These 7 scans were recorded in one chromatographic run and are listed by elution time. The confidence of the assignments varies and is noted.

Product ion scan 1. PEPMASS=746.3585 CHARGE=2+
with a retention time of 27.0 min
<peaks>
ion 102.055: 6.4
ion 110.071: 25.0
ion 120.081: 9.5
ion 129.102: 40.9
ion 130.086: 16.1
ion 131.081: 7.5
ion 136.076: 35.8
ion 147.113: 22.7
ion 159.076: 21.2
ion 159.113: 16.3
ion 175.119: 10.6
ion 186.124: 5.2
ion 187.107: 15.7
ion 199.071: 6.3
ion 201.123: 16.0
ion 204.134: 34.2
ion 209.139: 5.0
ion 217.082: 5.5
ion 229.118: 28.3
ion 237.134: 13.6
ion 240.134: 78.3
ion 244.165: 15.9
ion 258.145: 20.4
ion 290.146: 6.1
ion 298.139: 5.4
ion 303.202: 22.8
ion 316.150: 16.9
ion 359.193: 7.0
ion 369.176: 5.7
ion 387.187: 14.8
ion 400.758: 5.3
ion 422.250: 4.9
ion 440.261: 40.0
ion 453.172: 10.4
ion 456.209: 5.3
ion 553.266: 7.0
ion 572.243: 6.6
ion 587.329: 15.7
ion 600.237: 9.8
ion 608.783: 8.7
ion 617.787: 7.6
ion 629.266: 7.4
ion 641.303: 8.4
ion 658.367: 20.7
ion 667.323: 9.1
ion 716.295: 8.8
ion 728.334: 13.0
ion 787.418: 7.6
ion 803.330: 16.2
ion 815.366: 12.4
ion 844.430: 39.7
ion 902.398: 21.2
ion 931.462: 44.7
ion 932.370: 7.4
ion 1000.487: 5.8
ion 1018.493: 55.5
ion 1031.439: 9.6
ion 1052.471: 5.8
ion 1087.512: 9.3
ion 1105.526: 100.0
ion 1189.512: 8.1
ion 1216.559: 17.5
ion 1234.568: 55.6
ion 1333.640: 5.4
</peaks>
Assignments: 147.113 is y1 | 204.134 is y2 | 303.202 is y3 | 440.261 is y4 | 587.329 is y5 | 658.367 is y6 | 844.430 is y8 | 931.462 is y9 | 1018.493 is y10 | 1105.526 is y11 | 553.266 is y11 2+ | 1234.568 is y12 | 617.787 is y12 2+ | 1333.640 is y13 | 667.323 is y13 2+ | 159.076 is b2 | 258.145 is b3 | 387.187 is b4 | 1189.512 is b12 | 129.102 is y1-H2O | 130.086 is y1-NH3 | 186.124 is y2-H2O | 187.107 is y2-NH3 | 422.250 is y4-H2O | 1000.487 is y10-H2O | 1087.512 is y11-H2O | 1216.559 is y12-H2O | 608.783 is y12-H2O 2+ | 240.134 is b3-H2O | 369.176 is b4-H2O | 456.209 is b5-H2O | 131.081 is a2 | 359.193 is a4 | 199.071 is internal-ES-H2O | 201.123 is internal-VE-CO | 209.139 is internal-HV-CO | 217.082 is internal-ES | 229.118 is internal-VE | 237.134 is internal-HV | 298.139 is internal-SVE-H2O | 316.150 is internal-SVE | 102.055 is immonium E | 110.071 is immonium H | 120.081 is immonium F
Call: ASVESSSGEAFHVGK
Conf.: confident

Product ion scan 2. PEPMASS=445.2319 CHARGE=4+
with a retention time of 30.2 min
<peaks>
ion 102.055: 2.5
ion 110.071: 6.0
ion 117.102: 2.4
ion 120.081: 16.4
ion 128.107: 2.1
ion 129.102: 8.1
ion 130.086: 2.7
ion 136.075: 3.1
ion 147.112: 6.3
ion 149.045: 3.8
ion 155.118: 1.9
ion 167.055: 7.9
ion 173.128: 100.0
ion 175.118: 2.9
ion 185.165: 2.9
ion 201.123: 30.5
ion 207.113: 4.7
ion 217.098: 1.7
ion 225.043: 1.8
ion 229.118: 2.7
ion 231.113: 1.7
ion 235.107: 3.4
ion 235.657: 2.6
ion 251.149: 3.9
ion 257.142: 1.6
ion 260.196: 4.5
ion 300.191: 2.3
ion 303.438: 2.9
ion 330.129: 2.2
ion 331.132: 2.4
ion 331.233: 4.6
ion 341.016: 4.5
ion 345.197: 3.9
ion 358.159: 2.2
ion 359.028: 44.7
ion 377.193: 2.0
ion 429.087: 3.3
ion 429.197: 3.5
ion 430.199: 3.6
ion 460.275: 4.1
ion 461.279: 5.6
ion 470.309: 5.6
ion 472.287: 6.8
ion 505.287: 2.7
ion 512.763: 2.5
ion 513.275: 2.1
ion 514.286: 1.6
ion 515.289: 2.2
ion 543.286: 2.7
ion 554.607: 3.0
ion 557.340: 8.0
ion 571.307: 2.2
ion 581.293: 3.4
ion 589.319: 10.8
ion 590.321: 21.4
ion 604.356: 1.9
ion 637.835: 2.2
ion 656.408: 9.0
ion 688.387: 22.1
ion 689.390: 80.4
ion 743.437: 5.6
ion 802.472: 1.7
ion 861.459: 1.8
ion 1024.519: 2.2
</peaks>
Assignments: 175.118 is y1 | 377.193 is y2 | 505.287 is y3 | 604.356 is y4 | 861.459 is y6 | 1024.519 is y7 | 512.763 is y7 2+ | 581.293 is y8 2+ | 637.835 is y9 2+ | 102.055 is immonium E | 110.071 is immonium H | 120.081 is immonium F | 136.075 is immonium Y
Call: VQFELHYQEVKW[Oxidation]R
Conf.: possible

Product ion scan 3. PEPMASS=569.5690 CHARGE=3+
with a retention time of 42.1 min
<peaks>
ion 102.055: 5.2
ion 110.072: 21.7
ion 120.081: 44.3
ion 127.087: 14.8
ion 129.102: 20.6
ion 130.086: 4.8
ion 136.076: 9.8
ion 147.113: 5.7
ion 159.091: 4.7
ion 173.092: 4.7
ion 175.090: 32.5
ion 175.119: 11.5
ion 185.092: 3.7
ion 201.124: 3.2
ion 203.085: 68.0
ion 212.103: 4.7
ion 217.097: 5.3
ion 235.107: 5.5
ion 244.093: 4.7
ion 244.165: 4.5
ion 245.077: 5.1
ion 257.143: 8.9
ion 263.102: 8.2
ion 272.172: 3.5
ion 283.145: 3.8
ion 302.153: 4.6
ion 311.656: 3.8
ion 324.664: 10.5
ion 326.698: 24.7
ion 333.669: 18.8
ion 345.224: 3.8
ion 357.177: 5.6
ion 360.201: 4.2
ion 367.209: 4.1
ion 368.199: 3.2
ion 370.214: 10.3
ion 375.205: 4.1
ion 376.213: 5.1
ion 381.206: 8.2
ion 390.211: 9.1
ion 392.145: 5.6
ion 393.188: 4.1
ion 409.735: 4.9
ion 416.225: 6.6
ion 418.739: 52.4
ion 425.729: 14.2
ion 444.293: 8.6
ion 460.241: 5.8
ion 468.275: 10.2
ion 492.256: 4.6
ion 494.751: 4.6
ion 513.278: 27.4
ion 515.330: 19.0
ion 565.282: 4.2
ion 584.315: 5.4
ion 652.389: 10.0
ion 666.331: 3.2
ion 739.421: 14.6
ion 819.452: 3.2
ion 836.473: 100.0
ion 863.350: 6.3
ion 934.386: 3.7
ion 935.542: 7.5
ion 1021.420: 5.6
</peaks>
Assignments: 175.119 is y1 | 272.172 is y2 | 416.225 is y4 | 513.278 is y5 | 257.143 is y5 2+ | 584.315 is y6 | 863.350 is y8 | 934.386 is y9 | 1021.420 is y10 | 263.102 is b2 | 392.145 is b3 | 235.107 is a2 | 102.055 is immonium E | 120.081 is immonium F
Call: FDEFFSAGC[Cysteinyl]APGSPR
Conf.: probable

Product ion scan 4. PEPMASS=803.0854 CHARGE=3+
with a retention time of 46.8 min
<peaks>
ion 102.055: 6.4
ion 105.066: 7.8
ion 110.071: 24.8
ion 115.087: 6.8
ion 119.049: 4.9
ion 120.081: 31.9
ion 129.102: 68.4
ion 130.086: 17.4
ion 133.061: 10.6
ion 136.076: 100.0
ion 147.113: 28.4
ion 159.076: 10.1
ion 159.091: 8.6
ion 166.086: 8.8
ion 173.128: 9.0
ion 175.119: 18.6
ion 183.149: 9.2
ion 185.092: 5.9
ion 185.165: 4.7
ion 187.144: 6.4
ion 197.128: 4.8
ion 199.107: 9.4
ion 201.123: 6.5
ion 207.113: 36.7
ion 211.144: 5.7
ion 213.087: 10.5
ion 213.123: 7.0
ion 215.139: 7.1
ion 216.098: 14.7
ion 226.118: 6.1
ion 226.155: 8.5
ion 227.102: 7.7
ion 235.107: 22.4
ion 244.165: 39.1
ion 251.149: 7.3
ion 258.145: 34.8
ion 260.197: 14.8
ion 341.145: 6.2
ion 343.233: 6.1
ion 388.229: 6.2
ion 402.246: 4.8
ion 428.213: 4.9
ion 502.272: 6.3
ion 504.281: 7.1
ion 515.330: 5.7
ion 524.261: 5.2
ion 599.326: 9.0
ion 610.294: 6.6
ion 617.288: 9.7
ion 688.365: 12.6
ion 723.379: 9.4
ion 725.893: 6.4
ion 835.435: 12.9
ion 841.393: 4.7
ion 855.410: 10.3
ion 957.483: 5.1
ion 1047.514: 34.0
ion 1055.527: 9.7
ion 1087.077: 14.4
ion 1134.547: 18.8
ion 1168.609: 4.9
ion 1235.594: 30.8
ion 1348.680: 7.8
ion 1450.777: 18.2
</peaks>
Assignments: 147.113 is y1 | 260.197 is y2 | 855.410 is y7 | 428.213 is y7 2+ | 1055.527 is y9 | 1168.609 is y10 | 1450.777 is y12 | 725.893 is y12 2+ | 1087.077 is y19 2+ | 235.107 is b2 | 957.483 is b9 | 129.102 is y1-H2O | 130.086 is y1-NH3 | 207.113 is a2 | 102.055 is immonium E | 110.071 is immonium H | 136.076 is immonium Y
Call: YASSANLHLPK[Carbamidomethyl]LSISETYDLK
Conf.: possible

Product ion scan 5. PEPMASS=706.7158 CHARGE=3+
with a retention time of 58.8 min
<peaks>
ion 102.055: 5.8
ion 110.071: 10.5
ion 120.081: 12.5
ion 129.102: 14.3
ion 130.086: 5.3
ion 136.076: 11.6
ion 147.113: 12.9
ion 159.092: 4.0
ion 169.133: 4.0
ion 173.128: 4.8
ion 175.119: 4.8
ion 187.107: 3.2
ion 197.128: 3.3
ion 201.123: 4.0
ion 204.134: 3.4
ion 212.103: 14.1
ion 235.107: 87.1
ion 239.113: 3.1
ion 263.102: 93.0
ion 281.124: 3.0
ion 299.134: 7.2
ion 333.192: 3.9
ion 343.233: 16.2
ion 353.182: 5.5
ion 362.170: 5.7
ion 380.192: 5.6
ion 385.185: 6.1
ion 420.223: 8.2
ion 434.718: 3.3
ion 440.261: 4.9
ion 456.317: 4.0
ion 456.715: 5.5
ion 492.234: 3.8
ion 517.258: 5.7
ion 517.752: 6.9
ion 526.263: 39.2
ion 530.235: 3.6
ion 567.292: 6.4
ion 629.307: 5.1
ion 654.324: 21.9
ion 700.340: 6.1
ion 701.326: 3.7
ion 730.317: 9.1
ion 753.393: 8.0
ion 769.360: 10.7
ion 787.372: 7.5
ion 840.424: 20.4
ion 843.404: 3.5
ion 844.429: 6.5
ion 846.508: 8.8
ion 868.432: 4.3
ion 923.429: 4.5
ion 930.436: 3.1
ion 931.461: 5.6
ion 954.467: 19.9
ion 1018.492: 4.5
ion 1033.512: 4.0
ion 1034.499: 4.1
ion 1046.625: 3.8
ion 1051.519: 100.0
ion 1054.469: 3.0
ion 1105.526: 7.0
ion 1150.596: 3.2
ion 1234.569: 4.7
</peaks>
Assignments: 147.113 is y1 | 343.233 is y3 | 456.317 is y4 | 846.508 is y7 | 1046.625 is y9 | 530.235 is b4 | 730.317 is b6 | 843.404 is b7 | 930.436 is b8 | 129.102 is y1-H2O | 130.086 is y1-NH3 | 456.715 is b8-H2O 2+ | 492.234 is b9-H2O 2+ | 102.055 is immonium E | 136.076 is immonium Y
Call: M[Oxidation]RPEAELSAATVYNLLPVK
Conf.: probable
Other possibilities: MRP[Oxidation]EAELSAATVYNLLPVK - unlikely

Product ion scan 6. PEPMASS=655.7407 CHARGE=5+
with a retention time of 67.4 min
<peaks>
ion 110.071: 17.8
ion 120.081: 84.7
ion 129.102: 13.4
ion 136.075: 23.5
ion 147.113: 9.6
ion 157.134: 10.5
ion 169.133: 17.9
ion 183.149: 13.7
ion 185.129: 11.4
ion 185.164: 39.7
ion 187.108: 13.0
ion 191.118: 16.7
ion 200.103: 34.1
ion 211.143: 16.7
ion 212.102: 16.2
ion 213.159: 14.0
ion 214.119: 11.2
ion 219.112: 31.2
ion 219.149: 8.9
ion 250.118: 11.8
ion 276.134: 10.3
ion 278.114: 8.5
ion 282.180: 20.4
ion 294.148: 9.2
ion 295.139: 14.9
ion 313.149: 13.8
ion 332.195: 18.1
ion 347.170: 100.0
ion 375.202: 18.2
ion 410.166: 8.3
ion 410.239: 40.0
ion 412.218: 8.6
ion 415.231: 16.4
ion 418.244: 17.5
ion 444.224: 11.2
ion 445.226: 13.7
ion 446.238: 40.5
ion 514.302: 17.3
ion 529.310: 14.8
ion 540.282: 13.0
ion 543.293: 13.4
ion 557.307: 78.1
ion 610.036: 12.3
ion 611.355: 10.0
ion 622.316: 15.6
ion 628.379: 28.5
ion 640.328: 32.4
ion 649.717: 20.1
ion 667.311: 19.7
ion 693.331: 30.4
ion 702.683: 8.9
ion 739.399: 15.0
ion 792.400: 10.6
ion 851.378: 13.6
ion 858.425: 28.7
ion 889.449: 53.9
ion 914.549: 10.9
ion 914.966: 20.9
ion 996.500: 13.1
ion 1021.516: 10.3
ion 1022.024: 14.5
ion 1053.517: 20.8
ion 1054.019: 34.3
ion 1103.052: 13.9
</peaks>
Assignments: 147.113 is y1 | 294.148 is y2 | 212.102 is y3 2+ | 667.311 is y5 | 858.425 is y13 2+ | 914.966 is y14 2+ | 996.500 is y15 2+ | 1053.517 is y16 2+ | 702.683 is y16 3+ | 1103.052 is y17 2+ | 1021.516 is y25 3+ | 213.159 is b2 | 640.328 is b6 | 739.399 is b7 | 129.102 is y1-H2O | 622.316 is b6-H2O | 185.164 is a2 | 295.139 is internal-PNT-H2O | 313.149 is internal-PNT | 332.195 is internal-FAL | 412.218 is internal-PNTV | 444.224 is internal-KWE | 120.081 is immonium F | 136.075 is immonium Y | 1054.019 is y16 2+ isotope
Call: VLDPNTVFALVNYISFK[Carboxymethyl]GKWEKPFEM[Oxidation]K
Conf.: unlikely
Other possibilities: VLDPNTVFALVNYISFKGKWEK[Carboxymethyl]PFEM[Oxidation]K - unlikely; VLDPNTVFALVNYISFKGK[Carboxymethyl]WEKPFEM[Oxidation]K - unlikely

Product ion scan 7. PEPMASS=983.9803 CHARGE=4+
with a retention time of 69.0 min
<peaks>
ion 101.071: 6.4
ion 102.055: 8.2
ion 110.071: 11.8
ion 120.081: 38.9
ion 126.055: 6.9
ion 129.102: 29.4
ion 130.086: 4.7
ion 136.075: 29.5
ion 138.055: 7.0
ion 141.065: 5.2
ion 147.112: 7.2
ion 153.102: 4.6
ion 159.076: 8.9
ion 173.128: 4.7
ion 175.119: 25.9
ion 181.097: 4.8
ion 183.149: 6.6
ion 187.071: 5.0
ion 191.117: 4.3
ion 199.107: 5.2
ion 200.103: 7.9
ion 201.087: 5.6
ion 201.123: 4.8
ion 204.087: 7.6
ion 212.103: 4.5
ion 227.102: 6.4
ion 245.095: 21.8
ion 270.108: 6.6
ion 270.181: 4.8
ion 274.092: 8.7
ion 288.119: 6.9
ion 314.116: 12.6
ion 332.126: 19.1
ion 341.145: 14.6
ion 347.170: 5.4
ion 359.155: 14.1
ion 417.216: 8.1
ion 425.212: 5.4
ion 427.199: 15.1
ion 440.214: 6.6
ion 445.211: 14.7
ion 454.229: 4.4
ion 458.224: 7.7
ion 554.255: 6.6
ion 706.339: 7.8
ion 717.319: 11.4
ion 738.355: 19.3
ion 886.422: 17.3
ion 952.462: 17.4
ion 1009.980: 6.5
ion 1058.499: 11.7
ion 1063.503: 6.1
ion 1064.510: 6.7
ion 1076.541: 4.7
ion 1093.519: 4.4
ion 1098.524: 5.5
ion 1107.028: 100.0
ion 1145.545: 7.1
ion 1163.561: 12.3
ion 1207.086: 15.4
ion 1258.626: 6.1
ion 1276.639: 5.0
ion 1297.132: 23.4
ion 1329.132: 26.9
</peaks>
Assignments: 175.119 is y1 | 952.462 is y14 2+ | 1009.980 is y15 2+ | 1058.499 is y16 2+ | 1107.028 is y17 2+ | 738.355 is y17 3+ | 1207.086 is y19 2+ | 1329.132 is y21 2+ | 886.422 is y21 3+ | 159.076 is b2 | 288.119 is b3 | 359.155 is b4 | 458.224 is b5 | 1163.561 is b12 | 1276.639 is b13 | 1098.524 is y17-NH3 2+ | 1297.132 is y21-CH4SO 2+ | 141.065 is b2-H2O | 270.108 is b3-H2O | 341.145 is b4-H2O | 440.214 is b5-H2O | 1145.545 is b12-H2O | 1258.626 is b13-H2O | 173.128 is internal-SL-CO | 201.087 is internal-EA | 201.123 is internal-SL | 245.095 is internal-PM[Oxidation] | 314.116 is internal-PM[Oxidation]S-H2O | 332.126 is internal-PM[Oxidation]S | 445.211 is internal-IPM[Oxidation]S | 102.055 is immonium E | 120.081 is immonium F | 136.075 is immonium Y
Call: GTEAVGSTFLEAIPM[Oxidation]SLPPDVEFNRPFLC[Cysteinyl]ILYDR
Conf.: unlikely

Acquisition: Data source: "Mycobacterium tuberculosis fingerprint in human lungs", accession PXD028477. The study's record names Homo sapiens and Mycobacterium tuberculosis H37Rv. Sample conditions: material: exhaled breath condensate; extract: total protein, trypsin digest. Proteolytic enzyme: trypsin. Source instrument: Q Exactive HF-X.